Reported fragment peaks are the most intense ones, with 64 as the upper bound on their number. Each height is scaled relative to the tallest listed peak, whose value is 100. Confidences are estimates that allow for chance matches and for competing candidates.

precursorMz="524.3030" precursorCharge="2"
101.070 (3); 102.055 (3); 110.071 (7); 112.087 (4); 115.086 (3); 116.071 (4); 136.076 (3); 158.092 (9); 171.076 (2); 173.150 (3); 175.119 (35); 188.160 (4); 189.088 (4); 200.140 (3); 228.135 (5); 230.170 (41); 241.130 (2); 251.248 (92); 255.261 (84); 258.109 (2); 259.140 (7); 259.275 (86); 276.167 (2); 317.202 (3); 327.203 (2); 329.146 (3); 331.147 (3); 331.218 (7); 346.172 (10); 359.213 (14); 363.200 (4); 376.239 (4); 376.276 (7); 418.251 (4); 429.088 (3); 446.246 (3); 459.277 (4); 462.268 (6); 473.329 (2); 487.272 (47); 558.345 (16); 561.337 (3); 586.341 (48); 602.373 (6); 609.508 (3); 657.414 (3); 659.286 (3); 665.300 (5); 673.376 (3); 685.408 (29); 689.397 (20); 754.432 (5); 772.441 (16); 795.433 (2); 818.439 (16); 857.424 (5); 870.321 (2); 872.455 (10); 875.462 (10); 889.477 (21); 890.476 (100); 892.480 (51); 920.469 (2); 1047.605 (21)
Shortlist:
* [TMT6plex]-EQVVSTR [99%]
PTMs: a TMT 6/10/11-plex tag on the N-terminus
Monoisotopic mass: 1046.5923 Da
Share of listed intensity explained: 38%
Bonds covered: 6 of 6
Measured neutral mass: 1046.591 Da
Annotation: 175.12 is y(1) | 276.17 is y(2) | 363.20 is y(3) | 462.27 is y(4) | 561.34 is y(5) | 689.40 is y(6) | 359.21 is b(1) | 487.27 is b(2) | 586.34 is b(3) | 685.41 is b(4) | 772.44 is b(5) | 158.09 is y(1)-NH3 | 259.14 is y(2)-NH3 | 346.17 is y(3)-NH3 | 754.43 is b(5)-H2O | 331.22 is a(1) | 459.28 is a(2) | 558.35 is a(3) | 657.41 is a(4) | 1047.61 is p | 327.20 is QVV internal | 101.07 is immonium Q | 102.06 is immonium E | 112.09 is immonium R-NH3 | 230.17 is cleaved tag

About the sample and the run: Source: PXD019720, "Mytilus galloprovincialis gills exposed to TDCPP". The sample is from Mytilus galloprovincialis. Experimental condition: run type: fraction series; material: gills; mixed conditions: control, solvent control (acetone) and TDCPP 10 µg/L at 7 and 28 days; extract: high pH reversed-phase peptide fraction; fraction: fraction 1. Digestion enzyme: trypsin. What were the spectra measured on? LTQ Orbitrap Elite.